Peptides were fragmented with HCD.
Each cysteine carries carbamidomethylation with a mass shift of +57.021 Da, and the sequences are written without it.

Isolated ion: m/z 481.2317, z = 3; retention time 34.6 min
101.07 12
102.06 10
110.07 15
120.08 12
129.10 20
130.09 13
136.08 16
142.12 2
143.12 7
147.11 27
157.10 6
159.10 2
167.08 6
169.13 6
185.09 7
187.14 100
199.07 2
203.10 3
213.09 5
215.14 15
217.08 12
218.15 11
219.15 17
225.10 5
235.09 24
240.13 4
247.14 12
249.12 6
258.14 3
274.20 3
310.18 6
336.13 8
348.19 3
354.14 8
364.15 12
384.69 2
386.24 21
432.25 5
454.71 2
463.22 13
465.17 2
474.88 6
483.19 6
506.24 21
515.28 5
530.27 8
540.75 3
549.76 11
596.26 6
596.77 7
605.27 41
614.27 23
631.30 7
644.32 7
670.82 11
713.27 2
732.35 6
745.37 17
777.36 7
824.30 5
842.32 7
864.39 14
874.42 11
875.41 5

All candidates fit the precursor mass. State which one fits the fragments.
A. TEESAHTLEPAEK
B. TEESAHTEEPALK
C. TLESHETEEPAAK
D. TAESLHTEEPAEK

Best fit: C
Looking at matched b and y ions, we get 2 for A, 2 for B, 13 for C and 2 for D.

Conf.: secure, 99%
Matched peaks: 147.11 = y1; 218.15 = y2; 386.24 = y4; 515.28 = y5; 258.14 = y5²⁺; 644.32 = y6; 745.37 = y7; 874.42 = y8; 506.24 = y9²⁺; 549.76 = y10²⁺; 614.27 = y11²⁺; 670.82 = y12²⁺; 215.14 = b2; 129.10 = y1-H2O; 130.09 = y1-NH3; 540.75 = y10-H2O²⁺; 605.27 = y11-H2O²⁺; 187.14 = a2; 199.07 = internal ES-H2O; 217.08 = internal ES; 225.10 = internal SH; 240.13 = internal PAA; 336.13 = internal ESH-H2O; 354.14 = internal ESH; 483.19 = internal ESHE; 102.06 = immonium E; 110.07 = immonium H